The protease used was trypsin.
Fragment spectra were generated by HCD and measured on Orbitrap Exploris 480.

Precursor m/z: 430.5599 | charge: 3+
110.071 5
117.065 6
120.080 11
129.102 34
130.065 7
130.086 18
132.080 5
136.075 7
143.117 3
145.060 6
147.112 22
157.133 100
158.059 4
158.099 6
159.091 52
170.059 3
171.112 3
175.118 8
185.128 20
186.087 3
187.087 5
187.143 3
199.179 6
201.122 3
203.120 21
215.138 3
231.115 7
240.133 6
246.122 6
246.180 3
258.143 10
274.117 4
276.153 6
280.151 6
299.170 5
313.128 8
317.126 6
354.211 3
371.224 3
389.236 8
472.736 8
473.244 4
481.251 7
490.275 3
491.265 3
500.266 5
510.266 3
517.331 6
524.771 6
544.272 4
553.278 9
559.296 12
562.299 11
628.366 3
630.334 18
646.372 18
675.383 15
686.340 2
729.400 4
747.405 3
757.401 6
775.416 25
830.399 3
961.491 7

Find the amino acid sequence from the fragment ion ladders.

Taking the precursor at m/z 430.5599 with its charge of 3+, we get a neutral mass of 1288.658 Da.

y ladder (C-terminus first), start = water + proton (19.018):
y1 147.112: +128.094 = K
y2 276.153: +129.041 = E
y3 389.236: +113.083 = L/I
y4 517.331: +128.095 = K
y5 646.372: +129.041 = E
y6 775.416: +129.044 = E
y7 961.491: +186.075 = W
From: last y ion; to: whole peptide (MH+); difference: 328.17 = a gap that this step does not resolve

Sequence with mass gaps: {328.17}WEEKLEK. L = Leu or Ile.

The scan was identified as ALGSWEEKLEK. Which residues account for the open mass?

328.17 = ALGS (calculated 328.175)
Its calculated mass is 1288.666 Da, and the precursor gives 1288.658.

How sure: near certain, 99%
Matched peaks: 147.112 is y(1)+ +K, 276.153 is y(2)+ +E, 389.236 is y(3)+ +L, 517.331 is y(4)+ +K, 646.372 is y(5)+ +E, 775.416 is y(6)+ +E, 961.491 is y(7)+ +W, 481.251 is y(7)++, 524.771 is y(8)++ +S, 553.278 is y(9)++ +G, 185.128 is b(2)+ +AL, 129.102 is y(1)-H2O+, 130.086 is y(1)-NH3+, 258.143 is y(2)-H2O+, 130.065 is y(2)-NH3++, 371.224 is y(3)-H2O+, 628.366 is y(5)-H2O+, 757.401 is y(6)-H2O+, 472.736 is y(7)-NH3++, 544.272 is y(9)-H2O++, 157.133 is a(2)+, 117.065 is internal GS-CO, 143.117 is internal LG-CO, 145.060 is internal GS, 171.112 is internal LG, 246.122 is internal SW-CO, 274.117 is internal SW, 500.266 is internal EEKL, 159.091 is Imm-W